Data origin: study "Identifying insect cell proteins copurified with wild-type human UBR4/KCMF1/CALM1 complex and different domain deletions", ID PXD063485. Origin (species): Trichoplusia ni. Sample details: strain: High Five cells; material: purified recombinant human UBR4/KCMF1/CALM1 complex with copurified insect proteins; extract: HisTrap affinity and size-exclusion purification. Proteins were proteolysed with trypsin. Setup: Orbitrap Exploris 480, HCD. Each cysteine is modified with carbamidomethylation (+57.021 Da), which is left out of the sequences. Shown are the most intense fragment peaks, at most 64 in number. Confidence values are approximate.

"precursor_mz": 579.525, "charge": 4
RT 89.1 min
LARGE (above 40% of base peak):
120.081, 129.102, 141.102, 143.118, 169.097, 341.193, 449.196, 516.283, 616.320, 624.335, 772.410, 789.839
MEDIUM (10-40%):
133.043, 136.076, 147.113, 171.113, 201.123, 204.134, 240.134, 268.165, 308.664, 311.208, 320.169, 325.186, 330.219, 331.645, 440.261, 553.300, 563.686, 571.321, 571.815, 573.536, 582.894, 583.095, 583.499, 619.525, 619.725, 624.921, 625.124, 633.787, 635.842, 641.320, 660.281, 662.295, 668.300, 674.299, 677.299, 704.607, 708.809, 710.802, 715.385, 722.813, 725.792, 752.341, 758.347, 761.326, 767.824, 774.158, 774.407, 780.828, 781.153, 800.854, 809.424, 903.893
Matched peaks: none
Best hit: none found
Observed mass: 2314.071 Da